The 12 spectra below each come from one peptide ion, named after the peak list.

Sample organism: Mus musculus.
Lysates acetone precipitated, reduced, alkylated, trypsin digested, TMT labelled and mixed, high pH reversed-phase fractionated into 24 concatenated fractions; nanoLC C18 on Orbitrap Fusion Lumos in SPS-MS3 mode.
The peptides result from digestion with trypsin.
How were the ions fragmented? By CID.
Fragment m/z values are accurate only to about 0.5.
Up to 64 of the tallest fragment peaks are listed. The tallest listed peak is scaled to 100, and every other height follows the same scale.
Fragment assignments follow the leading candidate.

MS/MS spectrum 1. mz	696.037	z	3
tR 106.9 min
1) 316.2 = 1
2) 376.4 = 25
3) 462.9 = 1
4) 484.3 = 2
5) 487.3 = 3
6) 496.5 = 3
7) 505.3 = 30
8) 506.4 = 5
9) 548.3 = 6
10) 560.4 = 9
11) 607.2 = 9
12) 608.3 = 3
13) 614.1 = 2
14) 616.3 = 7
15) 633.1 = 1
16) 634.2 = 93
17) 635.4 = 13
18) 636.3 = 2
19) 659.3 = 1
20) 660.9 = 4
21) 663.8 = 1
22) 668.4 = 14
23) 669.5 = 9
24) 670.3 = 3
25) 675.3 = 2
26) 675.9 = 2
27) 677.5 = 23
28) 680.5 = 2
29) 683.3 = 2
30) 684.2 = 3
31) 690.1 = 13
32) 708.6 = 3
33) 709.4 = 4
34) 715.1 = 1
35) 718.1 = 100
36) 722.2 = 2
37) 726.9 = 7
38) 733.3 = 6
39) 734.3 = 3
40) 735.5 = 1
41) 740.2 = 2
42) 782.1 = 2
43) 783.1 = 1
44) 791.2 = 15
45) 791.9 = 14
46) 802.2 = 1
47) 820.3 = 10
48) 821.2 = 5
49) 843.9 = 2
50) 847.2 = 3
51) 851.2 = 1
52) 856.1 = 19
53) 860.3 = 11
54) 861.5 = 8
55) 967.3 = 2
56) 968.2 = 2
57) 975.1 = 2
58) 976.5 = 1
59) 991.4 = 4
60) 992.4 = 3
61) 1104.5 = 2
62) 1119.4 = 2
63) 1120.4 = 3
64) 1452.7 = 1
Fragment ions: y1 +K(tmt) = 376.4; y2 +E = 505.3; y3 +E = 634.2; y4 +V = 733.3; y5 +S = 820.3; y7 2+ +QF = 548.3; y8 2+ +M = 614.1; y11 2+ +PGV = 740.2; b3 +(tmt)-FET = 607.2; b6 +PGV = 860.3; b7 +M = 991.4; b8 +Q = 1119.4; b8 2+ = 560.4; b10 2+ +FS = 677.5; b11 2+ +V = 726.9; b13 2+ +EE = 856.1; y3-H2O = 616.3; b10-H2O 2+ = 668.4; b11-H2O 2+ = 718.1; b12 2+ or y12 2+ = 791.2; p-H2O 3+ = 690.1; y2 iso1 = 506.4; b3 iso1 = 608.3; y3 iso1 = 635.4; y4 iso1 = 734.3; y5 iso1 = 821.2; b6 iso1 = 861.5; b7 iso1 = 992.4
Leading candidate: (tmt)-FETPGVMQFSVEEK(tmt)
P(correct): 0.99
Monoisotopic mass: 2085.0858 Da
Intensity explained: 83%
Neutral mass: 2085.089 Da

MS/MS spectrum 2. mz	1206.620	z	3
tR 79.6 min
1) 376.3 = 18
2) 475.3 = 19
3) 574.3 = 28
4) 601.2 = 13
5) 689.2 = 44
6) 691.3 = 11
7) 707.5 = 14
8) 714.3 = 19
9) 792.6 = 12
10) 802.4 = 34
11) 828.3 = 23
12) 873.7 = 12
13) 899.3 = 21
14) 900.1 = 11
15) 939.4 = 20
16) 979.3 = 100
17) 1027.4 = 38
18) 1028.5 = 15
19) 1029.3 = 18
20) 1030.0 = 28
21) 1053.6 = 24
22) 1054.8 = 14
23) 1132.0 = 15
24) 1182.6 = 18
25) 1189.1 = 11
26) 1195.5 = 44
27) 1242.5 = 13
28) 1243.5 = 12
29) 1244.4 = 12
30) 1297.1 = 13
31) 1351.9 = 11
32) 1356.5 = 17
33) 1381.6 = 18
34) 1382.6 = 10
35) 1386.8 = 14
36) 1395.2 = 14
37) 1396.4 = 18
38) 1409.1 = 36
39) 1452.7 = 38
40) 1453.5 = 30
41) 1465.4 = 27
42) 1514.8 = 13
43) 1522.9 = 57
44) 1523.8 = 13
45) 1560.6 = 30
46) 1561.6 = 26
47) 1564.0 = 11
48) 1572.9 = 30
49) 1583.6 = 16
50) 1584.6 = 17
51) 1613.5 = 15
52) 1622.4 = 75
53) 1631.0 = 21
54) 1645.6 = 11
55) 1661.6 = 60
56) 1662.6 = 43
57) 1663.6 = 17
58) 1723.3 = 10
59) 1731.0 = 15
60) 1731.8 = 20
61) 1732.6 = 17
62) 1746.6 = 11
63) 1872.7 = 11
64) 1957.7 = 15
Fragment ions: y1 +K(tmt) = 376.3; y2 +V = 475.3; y3 +V = 574.3; y4 +D = 689.2; y5 +I = 802.4; y6 +H = 939.4; y7 +N = 1053.6; y8 +E = 1182.6; y10 +AQ = 1381.6; y10 2+ = 691.3; y12 +MA = 1583.6; y13 +Y = 1746.6; y15 2+ +PL = 979.3; y16 2+ +T = 1030.0; y18 2+ +GF = 1132.0; y19 2+ +N = 1189.1; b4 = 601.2; b5 +I = 714.3; b6 +N = 828.3; b7 +A = 899.3; b8 +Q = 1027.4; b10 +SQ = 1242.5; b11 +N = 1356.5; b13 +GF = 1560.6; b14 +T = 1661.6; b24 2+ = 1409.1; b25 2+ +I = 1465.4; b26 2+ +D = 1522.9; y23-H2O 2+ = 1386.8; y12 2+ or y19 3+ = 792.6; y11 or y24 2+ = 1452.7; b7 iso1 = 900.1; b8 iso1 = 1028.5; b10 iso1 = 1243.5; y10 iso1 = 1382.6; b13 iso1 = 1561.6; y12 iso1 = 1584.6; b14 iso1 = 1662.6
Leading candidate: (tmt)-EGANINAQSQNGFTPLYMAAQENHIDVVK(tmt)
P(correct): 0.99
Monoisotopic mass: 3616.8350 Da
Intensity explained: 66%
Neutral mass: 3616.838 Da

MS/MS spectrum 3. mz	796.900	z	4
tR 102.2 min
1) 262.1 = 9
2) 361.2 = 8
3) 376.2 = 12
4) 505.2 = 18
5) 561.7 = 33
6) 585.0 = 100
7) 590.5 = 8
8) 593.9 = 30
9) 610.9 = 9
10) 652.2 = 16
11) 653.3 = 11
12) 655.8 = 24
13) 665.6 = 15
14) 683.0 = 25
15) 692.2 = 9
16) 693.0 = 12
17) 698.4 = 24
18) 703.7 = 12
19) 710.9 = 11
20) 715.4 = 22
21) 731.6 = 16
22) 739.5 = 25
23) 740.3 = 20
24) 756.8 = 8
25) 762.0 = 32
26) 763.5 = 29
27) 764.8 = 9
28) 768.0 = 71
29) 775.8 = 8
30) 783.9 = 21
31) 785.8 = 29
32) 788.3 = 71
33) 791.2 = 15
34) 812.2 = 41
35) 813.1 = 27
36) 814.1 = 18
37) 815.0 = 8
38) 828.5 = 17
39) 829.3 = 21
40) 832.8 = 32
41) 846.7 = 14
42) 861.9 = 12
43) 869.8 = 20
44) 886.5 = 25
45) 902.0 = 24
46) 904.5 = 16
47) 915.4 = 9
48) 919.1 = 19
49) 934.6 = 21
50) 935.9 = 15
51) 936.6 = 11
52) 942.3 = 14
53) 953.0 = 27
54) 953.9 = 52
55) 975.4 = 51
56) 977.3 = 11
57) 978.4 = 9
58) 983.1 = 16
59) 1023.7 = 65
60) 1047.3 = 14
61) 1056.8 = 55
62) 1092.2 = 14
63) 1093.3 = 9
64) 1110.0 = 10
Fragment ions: y2 +SR = 262.1; y3 +V = 361.2; y11 2+ = 610.9; b6 2+ = 585.0; b8 2+ +PV = 683.0; b12 2+ = 919.1; b13 2+ +Q = 983.1; b14 2+ +Q = 1047.3
Leading candidate: (tmt)-FSFLSK(tmt)PVDENNQQDGEDDSLVSR
P(correct): 0.99
Monoisotopic mass: 3183.5726 Da
Intensity explained: 14%
Neutral mass: 3183.571 Da

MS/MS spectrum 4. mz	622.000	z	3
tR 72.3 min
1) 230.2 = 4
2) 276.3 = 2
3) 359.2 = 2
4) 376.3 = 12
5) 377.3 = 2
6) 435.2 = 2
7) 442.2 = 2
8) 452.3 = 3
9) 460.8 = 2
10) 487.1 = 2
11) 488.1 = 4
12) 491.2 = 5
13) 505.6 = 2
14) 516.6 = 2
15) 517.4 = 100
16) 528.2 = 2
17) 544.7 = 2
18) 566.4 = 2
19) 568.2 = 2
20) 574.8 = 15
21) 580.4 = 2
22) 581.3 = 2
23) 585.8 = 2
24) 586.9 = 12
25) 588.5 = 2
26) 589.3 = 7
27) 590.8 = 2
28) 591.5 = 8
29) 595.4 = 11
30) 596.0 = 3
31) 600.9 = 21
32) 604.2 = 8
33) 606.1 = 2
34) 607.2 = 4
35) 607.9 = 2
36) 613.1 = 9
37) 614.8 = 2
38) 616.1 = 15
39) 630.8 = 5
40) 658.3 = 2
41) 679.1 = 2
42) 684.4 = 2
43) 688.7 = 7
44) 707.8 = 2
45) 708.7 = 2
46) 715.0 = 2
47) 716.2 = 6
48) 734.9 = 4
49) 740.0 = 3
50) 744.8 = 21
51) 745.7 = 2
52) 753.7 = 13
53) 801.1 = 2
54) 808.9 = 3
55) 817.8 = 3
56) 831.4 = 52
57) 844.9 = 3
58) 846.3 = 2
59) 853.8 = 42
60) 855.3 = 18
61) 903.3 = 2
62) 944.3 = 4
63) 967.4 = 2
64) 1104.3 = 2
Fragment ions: y1 +K(tmt) = 376.3; y2 +D = 491.2; y3 +L = 604.2; y5 2+ +C(cam)R = 460.8; y6 2+ +L = 517.4; y7 2+ +D = 574.8; y9 2+ +VE = 688.7; y10 2+ +E = 753.7; b2 +(tmt)-EE = 488.1; b4 +VE = 716.2; b5 +D = 831.4; b6 +L = 944.3; b10 2+ = 744.8; p-H2O 3+ = 616.1; y1 iso1 = 377.3
Leading candidate: (tmt)-EEVEDLC(cam)RLDK(tmt)
P(correct): 0.99
Monoisotopic mass: 1862.9814 Da
Intensity explained: 55%
Neutral mass: 1862.978 Da

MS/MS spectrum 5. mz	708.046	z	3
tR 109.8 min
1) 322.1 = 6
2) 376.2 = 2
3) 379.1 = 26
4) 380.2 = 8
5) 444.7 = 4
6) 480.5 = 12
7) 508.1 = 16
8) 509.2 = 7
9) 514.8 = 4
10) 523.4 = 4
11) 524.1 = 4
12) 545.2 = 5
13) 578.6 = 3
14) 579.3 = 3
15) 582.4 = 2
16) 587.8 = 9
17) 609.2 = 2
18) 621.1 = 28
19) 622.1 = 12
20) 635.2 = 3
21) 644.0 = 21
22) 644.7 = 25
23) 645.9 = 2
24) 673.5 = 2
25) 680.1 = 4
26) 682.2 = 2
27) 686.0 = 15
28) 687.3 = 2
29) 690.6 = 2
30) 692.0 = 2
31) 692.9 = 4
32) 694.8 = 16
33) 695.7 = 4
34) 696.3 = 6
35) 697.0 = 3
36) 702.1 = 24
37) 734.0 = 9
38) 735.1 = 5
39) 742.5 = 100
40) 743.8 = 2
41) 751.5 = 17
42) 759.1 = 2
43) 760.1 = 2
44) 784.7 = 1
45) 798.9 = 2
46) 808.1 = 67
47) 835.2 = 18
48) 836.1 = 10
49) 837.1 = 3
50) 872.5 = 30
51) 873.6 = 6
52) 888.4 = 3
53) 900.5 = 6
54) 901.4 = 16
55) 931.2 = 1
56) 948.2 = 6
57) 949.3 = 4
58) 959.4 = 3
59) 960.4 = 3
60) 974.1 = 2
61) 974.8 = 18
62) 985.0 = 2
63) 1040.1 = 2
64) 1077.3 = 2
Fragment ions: y2 +FR = 322.1; y3 +G = 379.1; y4 +E = 508.1; y5 +I = 621.1; y6 +I = 734.0; y7 +T = 835.2; y12 2+ = 682.2; b6 = 888.4; b7 +A = 959.4; b9 2+ +SQ = 587.8; b10 2+ +L = 644.7; b11 2+ +T = 694.8; b12 2+ +I = 751.5; b13 2+ +I = 808.1; b14 2+ +E = 872.5; b15 2+ +G = 901.4; b16 2+ +F = 974.8; b11-H2O 2+ = 686.0; b12-H2O 2+ = 742.5; p-H2O 3+ = 702.1; y3 iso1 = 380.2; y4 iso1 = 509.2; y5 iso1 = 622.1; y6 iso1 = 735.1; y7 iso1 = 836.1
Leading candidate: (tmt)-EETGIEASQLTIIEGFR
P(correct): 0.99
Monoisotopic mass: 2121.1157 Da
Intensity explained: 77%
Neutral mass: 2121.116 Da

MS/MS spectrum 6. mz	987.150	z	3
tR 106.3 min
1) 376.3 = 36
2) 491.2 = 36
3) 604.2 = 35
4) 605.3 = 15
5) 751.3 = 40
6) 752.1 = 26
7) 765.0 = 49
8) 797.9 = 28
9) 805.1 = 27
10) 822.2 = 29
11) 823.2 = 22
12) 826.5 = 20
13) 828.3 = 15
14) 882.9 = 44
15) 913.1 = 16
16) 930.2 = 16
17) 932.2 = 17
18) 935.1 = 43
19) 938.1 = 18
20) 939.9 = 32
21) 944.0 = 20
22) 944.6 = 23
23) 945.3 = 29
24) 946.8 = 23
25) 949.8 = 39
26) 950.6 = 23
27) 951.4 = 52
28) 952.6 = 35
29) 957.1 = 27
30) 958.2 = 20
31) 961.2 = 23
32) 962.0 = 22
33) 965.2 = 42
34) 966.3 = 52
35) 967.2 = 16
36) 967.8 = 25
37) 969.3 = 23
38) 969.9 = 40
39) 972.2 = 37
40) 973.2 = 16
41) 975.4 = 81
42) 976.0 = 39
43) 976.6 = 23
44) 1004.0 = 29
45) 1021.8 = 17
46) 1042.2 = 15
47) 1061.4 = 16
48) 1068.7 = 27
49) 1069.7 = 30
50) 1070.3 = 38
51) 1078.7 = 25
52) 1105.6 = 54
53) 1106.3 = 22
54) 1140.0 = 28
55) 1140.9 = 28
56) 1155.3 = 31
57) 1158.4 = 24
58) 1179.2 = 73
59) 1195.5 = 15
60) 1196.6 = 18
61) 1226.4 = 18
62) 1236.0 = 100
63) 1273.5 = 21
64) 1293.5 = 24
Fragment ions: y2 +DK(tmt) = 491.2; y3 +L = 604.2; y4 +F = 751.3; y9 = 1195.5; y15 2+ = 967.8; b10 2+ = 797.9; b11 2+ +G = 826.5; b12 2+ +L = 882.9; b13 2+ +Q = 946.8; b14 2+ +G = 975.4; b15 2+ +G = 1004.0; b16 2+ +M = 1069.7; b14-H2O 2+ = 966.3; y1 or y4 2+ = 376.3; y12 2+ or b4 = 765.0; y5 or y13 2+ = 822.2; y3 iso1 = 605.3
Leading candidate: (tmt)-DWSFPYEYNYGLQGGMAFLDK(tmt)
P(correct): 0.90
Monoisotopic mass: 2958.4304 Da
Intensity explained: 30%
Neutral mass: 2958.428 Da

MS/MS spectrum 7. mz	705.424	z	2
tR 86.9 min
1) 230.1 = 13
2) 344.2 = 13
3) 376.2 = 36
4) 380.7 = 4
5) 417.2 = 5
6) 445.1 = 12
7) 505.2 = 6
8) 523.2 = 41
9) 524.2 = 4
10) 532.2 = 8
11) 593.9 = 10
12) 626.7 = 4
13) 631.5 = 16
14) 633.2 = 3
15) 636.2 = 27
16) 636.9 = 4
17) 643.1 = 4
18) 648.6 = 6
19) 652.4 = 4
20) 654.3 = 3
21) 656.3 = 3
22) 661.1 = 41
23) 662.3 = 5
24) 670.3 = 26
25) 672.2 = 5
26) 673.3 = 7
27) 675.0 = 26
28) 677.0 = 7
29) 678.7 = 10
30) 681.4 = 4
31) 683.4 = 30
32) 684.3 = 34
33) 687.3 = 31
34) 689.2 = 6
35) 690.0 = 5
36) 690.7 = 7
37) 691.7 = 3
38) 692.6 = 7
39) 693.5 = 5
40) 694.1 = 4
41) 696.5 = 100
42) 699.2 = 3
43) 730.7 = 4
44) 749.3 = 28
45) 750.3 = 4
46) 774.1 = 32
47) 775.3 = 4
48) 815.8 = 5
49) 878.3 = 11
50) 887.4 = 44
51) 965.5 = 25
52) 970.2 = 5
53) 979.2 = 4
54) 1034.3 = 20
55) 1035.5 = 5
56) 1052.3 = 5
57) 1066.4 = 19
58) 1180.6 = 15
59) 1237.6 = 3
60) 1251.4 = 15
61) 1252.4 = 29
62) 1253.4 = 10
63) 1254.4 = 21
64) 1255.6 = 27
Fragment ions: y1 +K(tmt) = 376.2; y2 +F = 523.2; y3 +L = 636.2; y4 +L = 749.3; y5 +E = 878.3; y6 +S = 965.5; y7 +T = 1066.4; b1 +(tmt)-N = 344.2; b2 +T = 445.1; b3 +S = 532.2; b4 +E = 661.1; b5 +L = 774.1; b6 +L = 887.4; b7 +F = 1034.3; y2-H2O = 505.2; b4-H2O = 643.1; a2 = 417.2; a4 = 633.2; p-H2O 2+ = 696.5; y2 iso1 = 524.2; b4 iso1 = 662.3; y4 iso1 = 750.3; b5 iso1 = 775.3; b7 iso1 = 1035.5
Leading candidate: (tmt)-NTSELLFK(tmt)
P(correct): 0.99
Monoisotopic mass: 1408.8332 Da
Intensity explained: 53%
Neutral mass: 1408.833 Da

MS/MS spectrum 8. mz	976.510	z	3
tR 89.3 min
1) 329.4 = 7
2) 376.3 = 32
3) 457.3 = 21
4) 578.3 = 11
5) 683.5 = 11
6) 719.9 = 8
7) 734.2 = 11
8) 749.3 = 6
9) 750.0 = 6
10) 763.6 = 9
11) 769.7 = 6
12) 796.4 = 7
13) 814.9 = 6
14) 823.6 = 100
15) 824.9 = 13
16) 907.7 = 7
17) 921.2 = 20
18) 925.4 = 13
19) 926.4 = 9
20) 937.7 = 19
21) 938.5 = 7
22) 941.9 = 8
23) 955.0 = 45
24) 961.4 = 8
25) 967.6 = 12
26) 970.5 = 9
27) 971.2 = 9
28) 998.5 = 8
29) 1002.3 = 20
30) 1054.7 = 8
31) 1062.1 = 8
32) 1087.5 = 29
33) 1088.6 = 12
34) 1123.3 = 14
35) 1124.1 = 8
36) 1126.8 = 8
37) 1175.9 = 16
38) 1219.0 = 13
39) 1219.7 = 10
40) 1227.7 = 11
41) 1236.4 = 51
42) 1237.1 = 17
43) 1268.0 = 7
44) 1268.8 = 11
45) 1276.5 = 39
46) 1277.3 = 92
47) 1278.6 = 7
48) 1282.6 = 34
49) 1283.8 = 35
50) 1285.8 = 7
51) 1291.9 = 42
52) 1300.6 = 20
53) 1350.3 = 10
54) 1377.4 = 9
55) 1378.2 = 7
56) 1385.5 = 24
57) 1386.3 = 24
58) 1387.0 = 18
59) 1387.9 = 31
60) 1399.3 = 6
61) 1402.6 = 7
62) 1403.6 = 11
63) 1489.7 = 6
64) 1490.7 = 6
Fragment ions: y1 +K(tmt) = 376.3; y3 +SD = 578.3; y8 = 1087.5; y11 +PSM = 1402.6; y12 +S = 1489.7; y13 2+ +R = 823.6; y15 2+ +LD = 937.7; y16 2+ +E = 1002.3; y18 2+ +IE = 1123.3; y18 3+ = 749.3; y20 2+ +PE = 1236.4; y21 2+ +Q = 1300.6; b1 +(tmt)-V = 329.4; b2 +Q = 457.3; b4 +PE = 683.5; b5 +I = 796.4; b6 +E = 925.4; b7 +E = 1054.7; b9 +LD = 1282.6; b10 2+ +R = 719.9; b11 2+ +S = 763.6; b14 2+ +PSM = 921.2; b17 2+ +PGQ = 1062.1; b19 2+ +QV = 1175.9; b20 2+ +S = 1219.0; b21 2+ +D = 1276.5; p-H2O 3+ = 970.5; b6 iso1 = 926.4; y8 iso1 = 1088.6; y12 iso1 = 1490.7
Leading candidate: (tmt)-VQPEIEELDRSPSMPGQQVSDK(tmt)
P(correct): 0.99
Monoisotopic mass: 2926.5112 Da
Intensity explained: 51%
Neutral mass: 2926.508 Da

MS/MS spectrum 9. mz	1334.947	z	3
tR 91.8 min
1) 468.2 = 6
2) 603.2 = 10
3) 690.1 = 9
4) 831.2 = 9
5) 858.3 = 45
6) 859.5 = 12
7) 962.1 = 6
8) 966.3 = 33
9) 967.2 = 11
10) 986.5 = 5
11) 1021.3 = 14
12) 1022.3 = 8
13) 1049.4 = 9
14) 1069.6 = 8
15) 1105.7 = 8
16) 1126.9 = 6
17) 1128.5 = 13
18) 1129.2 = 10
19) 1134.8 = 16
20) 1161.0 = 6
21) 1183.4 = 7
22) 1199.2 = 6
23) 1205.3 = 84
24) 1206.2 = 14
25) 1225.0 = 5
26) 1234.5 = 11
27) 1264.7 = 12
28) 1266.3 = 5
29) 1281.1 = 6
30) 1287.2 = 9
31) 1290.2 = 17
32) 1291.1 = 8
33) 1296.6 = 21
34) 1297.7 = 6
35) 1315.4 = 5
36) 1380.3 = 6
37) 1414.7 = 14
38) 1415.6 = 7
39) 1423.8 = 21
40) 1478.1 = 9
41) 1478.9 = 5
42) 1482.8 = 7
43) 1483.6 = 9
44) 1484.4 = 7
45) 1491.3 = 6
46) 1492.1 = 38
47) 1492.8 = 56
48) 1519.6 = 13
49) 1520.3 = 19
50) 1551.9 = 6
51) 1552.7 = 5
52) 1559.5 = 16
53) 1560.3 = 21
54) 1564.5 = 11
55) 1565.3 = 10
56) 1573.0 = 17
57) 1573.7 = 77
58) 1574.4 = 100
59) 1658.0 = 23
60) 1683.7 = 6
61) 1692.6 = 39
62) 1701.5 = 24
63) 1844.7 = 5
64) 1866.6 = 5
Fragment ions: y5 = 603.2; y6 +S = 690.1; y8 +PA = 858.3; y9 +Y = 1021.3; y26 2+ = 1519.6; b7 = 966.3; b13 2+ = 831.2; b17 2+ = 1069.6; b19 2+ +LN = 1183.4; b20 2+ +Y = 1264.7; b24 2+ = 1492.1; b25 2+ +Y = 1573.7; b25 3+ = 1049.4; b30 3+ = 1205.3; b24-H2O 2+ = 1482.8; b25-H2O 2+ or b25-NH3 2+ = 1564.5; b7 iso1 = 967.2; y9 iso1 = 1022.3
Leading candidate: (tmt)-STGNYVDFYSAARPYSELNYETSHYPASPDSWV
P(correct): 0.90
Monoisotopic mass: 4001.8223 Da
Intensity explained: 39%
Neutral mass: 4001.819 Da

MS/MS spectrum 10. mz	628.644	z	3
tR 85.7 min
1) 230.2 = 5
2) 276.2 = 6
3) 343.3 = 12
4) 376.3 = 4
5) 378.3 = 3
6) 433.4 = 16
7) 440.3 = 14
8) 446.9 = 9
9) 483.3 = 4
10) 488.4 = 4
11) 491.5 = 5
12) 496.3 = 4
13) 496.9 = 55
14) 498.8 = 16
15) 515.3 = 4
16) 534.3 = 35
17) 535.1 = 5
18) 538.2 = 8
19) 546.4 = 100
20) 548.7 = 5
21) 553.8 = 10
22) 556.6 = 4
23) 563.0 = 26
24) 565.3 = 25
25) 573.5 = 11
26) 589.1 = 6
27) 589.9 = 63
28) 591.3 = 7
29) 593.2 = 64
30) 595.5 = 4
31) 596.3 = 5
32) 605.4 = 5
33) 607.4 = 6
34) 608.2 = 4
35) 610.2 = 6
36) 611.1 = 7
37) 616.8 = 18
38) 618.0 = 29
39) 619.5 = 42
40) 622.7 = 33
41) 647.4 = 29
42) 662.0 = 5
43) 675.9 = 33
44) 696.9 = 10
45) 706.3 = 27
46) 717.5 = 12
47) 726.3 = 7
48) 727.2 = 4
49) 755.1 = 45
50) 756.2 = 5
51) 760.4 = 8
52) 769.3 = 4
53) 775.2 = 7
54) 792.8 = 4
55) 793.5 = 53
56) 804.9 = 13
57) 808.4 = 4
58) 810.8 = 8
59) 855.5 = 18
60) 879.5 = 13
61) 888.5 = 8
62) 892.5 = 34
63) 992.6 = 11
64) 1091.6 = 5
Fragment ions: y2 +TR = 276.2; y5 +DEA = 591.3; y6 +D = 706.3; y7 +S = 793.5; y8 +V = 892.5; y8 2+ = 446.9; y11 2+ +DAL = 596.3; b6 = 808.4; b7 +A = 879.5; b7 2+ = 440.3; b8 +L = 992.6; b8 2+ = 496.9; b9 +V = 1091.6; b9 2+ = 546.4; b10 2+ +S = 589.9; b11 2+ +D = 647.4; b14 2+ +DEA = 804.9; b15 2+ +T = 855.5; b13-H2O 2+ = 760.4; p-H2O 3+ = 622.7
Leading candidate: (tmt)-FGSTADALVSDDEATR
P(correct): 0.99
Monoisotopic mass: 1882.9111 Da
Intensity explained: 48%
Neutral mass: 1882.910 Da

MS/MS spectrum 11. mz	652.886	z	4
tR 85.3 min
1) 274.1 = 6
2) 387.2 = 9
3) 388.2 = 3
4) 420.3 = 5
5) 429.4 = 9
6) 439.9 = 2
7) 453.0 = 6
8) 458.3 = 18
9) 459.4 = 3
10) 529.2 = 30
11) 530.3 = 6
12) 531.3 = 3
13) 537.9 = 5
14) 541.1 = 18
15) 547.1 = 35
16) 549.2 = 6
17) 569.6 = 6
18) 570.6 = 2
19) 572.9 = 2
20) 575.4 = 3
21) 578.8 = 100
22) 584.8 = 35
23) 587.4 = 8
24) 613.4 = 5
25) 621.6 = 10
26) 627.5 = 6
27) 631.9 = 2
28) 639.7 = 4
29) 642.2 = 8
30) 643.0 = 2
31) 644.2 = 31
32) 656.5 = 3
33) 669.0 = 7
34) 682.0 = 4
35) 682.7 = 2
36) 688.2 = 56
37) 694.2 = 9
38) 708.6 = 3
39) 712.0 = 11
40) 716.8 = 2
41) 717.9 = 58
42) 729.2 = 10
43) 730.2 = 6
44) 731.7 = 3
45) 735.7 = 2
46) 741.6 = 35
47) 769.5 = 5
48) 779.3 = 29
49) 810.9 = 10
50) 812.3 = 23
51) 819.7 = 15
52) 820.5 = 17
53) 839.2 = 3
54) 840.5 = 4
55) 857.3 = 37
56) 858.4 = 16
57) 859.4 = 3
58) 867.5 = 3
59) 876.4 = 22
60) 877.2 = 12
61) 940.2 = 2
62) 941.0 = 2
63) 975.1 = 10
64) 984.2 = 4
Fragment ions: y2 +VR = 274.1; y3 +I = 387.2; y4 +A = 458.3; y5 +A = 529.2; y6 +L = 642.2; y7 +S = 729.2; y8 +Q = 857.3; y8 2+ = 429.4; b9 2+ = 769.5; b10 2+ +T = 819.7; b11 2+ +I = 876.4; b10-H2O 2+ = 810.9; b13-H2O 2+ = 975.1; y3 iso1 = 388.2; y4 iso1 = 459.4; y5 iso1 = 530.3; y6 iso1 = 643.0; y7 iso1 = 730.2; y8 iso1 = 858.4
Leading candidate: (tmt)-QYK(tmt)PVVYSNTIQSLAAIVR
P(correct): 0.99
Monoisotopic mass: 2607.5154 Da
Intensity explained: 28%
Neutral mass: 2607.515 Da

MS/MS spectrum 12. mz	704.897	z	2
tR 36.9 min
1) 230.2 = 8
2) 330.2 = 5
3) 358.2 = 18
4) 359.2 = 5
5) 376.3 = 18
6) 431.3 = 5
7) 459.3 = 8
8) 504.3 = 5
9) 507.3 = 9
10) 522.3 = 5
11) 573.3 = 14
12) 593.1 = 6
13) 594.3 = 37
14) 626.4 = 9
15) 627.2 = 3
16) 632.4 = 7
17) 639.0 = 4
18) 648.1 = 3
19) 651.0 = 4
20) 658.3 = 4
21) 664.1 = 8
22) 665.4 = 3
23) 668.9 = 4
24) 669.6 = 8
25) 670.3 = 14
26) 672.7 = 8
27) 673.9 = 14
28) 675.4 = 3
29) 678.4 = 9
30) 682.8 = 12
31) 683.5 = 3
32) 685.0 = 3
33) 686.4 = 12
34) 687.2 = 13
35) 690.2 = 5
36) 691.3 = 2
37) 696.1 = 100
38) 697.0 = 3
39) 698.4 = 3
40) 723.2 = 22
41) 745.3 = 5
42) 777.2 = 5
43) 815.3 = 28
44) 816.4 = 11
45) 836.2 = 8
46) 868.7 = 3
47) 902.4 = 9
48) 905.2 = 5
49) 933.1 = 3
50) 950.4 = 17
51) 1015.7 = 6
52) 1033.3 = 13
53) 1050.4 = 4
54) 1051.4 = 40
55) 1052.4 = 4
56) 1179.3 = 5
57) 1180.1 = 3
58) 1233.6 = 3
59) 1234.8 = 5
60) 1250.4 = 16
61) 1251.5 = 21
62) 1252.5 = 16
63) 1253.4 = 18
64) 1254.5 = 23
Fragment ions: y1 +K(tmt) = 376.3; y2 +M = 507.3; y3 +S = 594.3; y4 +E = 723.2; y5 +I = 836.2; y6 +N = 950.4; y7 +T = 1051.4; b2 +(tmt)-QT = 459.3; b3 +N = 573.3; b4 +I = 686.4; b5 +E = 815.3; b6 +S = 902.4; b7 +M = 1033.3; a1 = 330.2; a2 = 431.3; a4 = 658.3; b1 or y1-H2O = 358.2; p-H2O 2+ = 696.1; b5 iso1 = 816.4; y7 iso1 = 1052.4
Leading candidate: (tmt)-QTNIESMK(tmt)
P(correct): 0.99
Monoisotopic mass: 1407.7797 Da
Intensity explained: 55%
Neutral mass: 1407.779 Da